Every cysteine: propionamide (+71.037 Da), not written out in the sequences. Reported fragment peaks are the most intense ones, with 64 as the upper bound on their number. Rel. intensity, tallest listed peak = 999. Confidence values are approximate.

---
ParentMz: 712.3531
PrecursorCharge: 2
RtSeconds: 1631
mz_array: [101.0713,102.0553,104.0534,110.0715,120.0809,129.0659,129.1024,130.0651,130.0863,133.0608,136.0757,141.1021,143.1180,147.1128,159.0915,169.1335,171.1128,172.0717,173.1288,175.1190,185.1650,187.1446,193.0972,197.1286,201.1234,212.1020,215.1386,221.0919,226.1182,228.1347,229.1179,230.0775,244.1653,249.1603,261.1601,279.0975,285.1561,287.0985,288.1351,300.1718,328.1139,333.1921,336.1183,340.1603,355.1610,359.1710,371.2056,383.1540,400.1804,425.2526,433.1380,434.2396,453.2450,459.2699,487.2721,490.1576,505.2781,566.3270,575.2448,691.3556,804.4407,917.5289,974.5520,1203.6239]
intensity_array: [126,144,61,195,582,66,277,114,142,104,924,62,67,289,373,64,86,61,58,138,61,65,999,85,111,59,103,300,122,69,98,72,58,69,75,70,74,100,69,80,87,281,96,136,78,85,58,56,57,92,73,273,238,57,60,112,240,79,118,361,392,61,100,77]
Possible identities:
1) GYDNGIIWATWK - 99%
Mods: none
Molecular formula: C68H94N16O18
Calculated mass: 1422.6932 Da
Precursor mass error: -1.1 ppm
Intensity explained: 64%
Bond coverage: 10 of 11
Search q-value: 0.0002
Taxon: Homo sapiens
Measured neutral mass: 1422.692 Da
Specificity: one end was not made by the enzyme
Peak annotations:
193.10: a2
136.08: Imm-Y
804.44: y6
159.09: Imm-W
691.36: y5
221.09: b2
147.11: y1
333.19: y2
129.10: y1-H2O
434.24: y3
505.28: y4
130.09: y1-NH3
490.16: b5-NH3
287.10: DNG internal
974.55: y8
336.12: b3
171.11: GI internal
359.17: WAT internal
300.17: IW internal
1203.62: y10
285.16: NGI internal
433.14: b4-NH3
230.08: DN internal
279.10: YD internal
288.14: TW internal
143.12: GI-CO internal
172.07: NG internal
917.53: y7
487.27: y4-H2O
371.21: IWA internal
459.27: y7^2+
400.18: DNGI internal

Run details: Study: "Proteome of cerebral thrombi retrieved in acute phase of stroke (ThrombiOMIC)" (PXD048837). Organism(s): Homo sapiens. Experimental condition: material: cerebral thrombus; clinical group: acute ischemic stroke with large vessel occlusion; treatment: mechanical thrombectomy; extract: gel portion 130-40 kDa, in-gel tryptic digest. Proteins were digested with trypsin. Instrument: Q Exactive, HCD.